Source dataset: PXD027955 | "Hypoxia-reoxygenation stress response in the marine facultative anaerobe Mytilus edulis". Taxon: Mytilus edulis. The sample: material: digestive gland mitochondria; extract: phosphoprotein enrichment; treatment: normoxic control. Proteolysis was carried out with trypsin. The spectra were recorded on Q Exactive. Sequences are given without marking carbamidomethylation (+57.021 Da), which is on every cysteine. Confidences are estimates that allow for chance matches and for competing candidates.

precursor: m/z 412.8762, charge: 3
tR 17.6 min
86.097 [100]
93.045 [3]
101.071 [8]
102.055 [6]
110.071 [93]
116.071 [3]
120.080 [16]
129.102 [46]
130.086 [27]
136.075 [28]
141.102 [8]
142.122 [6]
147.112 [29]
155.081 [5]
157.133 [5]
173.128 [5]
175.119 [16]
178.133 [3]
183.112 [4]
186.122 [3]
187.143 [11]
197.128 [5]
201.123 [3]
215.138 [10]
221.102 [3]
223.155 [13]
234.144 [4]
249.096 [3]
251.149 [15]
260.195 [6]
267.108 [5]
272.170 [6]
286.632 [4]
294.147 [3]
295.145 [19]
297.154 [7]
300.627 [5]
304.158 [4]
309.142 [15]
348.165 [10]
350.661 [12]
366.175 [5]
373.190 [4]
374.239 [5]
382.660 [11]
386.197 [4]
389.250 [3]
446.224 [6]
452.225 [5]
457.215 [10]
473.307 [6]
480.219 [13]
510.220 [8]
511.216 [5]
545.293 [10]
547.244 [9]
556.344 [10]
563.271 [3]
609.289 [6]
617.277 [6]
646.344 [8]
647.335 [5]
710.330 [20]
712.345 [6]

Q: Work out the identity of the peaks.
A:
y1+: 147.11
y2+: 260.20
y3+: 374.24
y4+: 473.31
b2+: 251.15
b3+: 366.18
b4+: 480.22
b5+: 617.28
b5++: 309.14
b6++: 382.66
y1-H2O+: 129.10
y1-NH3+: 130.09
y5-CH4SO+: 556.34
b3-H2O+: 348.17
b5-NH3++: 300.63
a2+: 223.16
a4+: 452.23
imm. L/I: 86.10
imm. H: 110.07

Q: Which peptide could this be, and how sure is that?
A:
- HLDNHM[+15.9949]VNIK (secure)

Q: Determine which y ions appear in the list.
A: y1, y2, y3 and y4.

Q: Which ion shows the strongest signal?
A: The m/z 86.097 peak is imm. L/I, meaning the immonium ion of leucine or isoleucine.